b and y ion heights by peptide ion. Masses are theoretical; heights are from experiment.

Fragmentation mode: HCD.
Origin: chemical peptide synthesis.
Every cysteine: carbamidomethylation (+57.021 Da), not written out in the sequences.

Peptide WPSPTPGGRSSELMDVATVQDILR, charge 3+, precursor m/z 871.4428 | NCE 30
175.119 9 y1
284.139 11 b2
371.171 28 b3
401.287 17 y3
516.314 6 y4
644.373 16 y5
742.354 3 b14 2+
743.441 14 y6
799.867 16 b15 2+
844.489 32 y7
849.401 3 b16 2+
915.526 40 y8
974.002 3 y18 2+
1014.594 27 y9
1022.528 58 y19 2+
1073.052 8 y20 2+
1121.578 100 y21 2+
1129.621 17 y10
1165.094 55 y22 2+
1213.621 47 y23 2+
1260.662 6 y11

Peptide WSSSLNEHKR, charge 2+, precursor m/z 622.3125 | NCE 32
175.119 41 y1
274.119 26 b2
303.214 18 y2
342.183 3 y5 2+
361.151 3 b3
398.725 7 y6 2+
440.273 29 y3
442.241 17 y7 2+
448.183 1 b4
485.757 60 y8 2+
529.273 72 y9 2+
561.267 3 b5
569.315 19 y4
683.358 57 y5
796.442 30 y6
804.352 2 b7
883.474 45 y7
941.411 4 b8
970.506 100 y8
1057.538 82 y9
1069.506 14 b9

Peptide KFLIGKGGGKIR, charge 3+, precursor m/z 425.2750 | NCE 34
175.119 65 y1
237.163 2 y4 2+
265.674 8 y5 2+
276.171 7 b2
288.203 16 y2
294.185 27 y6 2+
358.232 16 y7 2+
386.743 51 y8 2+
389.255 6 b3
443.285 55 y9 2+
499.827 49 y10 2+
502.339 2 b4
530.341 21 y5
559.360 3 b5
587.362 100 y6
715.457 11 y7
772.479 64 y8
885.563 19 y9

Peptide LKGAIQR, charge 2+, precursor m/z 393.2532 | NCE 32
175.119 15 y1
336.711 18 y6 2+
416.262 9 y3
487.299 5 y4
544.320 100 y5
672.415 6 y6